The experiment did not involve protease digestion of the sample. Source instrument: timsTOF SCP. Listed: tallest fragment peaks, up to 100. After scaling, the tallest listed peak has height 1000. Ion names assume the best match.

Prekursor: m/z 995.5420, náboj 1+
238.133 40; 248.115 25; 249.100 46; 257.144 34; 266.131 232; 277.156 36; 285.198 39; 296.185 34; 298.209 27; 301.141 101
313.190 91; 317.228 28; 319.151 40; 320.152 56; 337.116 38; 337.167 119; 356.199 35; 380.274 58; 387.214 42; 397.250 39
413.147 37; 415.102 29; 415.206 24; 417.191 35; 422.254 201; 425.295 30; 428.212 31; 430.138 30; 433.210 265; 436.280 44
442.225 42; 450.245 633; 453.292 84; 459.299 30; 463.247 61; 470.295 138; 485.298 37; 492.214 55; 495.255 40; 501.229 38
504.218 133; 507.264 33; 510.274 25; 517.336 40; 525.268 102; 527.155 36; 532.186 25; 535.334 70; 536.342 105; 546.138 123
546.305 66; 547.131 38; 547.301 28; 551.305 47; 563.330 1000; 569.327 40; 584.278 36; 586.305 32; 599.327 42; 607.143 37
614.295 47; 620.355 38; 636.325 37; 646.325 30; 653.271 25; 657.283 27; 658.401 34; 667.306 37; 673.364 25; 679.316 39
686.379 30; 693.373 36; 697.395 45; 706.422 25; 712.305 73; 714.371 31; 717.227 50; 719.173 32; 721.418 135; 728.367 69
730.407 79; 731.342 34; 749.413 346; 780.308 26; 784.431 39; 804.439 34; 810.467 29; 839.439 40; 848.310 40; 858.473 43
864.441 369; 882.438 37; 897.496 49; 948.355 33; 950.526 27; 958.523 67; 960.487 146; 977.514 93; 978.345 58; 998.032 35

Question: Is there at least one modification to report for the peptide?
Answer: No, none.

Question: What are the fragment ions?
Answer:
238.133	a2
266.131	b2
298.209	int(ALI)
313.190	int(QAL)
337.167	b3
415.206	y3-H2O
422.254	a4
433.210	y3
450.245	b4
535.334	a5
546.305	y4
547.301	y4 13C
563.330	b5
721.418	a6
730.407	y6
749.413	b6
858.473	y7
864.441	b7
977.514	precursor-H2O

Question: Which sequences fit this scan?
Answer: HQALIWDI
Chance of being right: 0.99

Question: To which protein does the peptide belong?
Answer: DDB1- and CUL4-associated factor 7 (DCAF7, P61962), residues 289 to 296.

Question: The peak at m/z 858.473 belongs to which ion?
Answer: m/z: 858.473 | Ion: y7 | Description: the last 7 residues (QALIWDI), charge 1+

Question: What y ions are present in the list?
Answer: y3, y4, y6 and y7.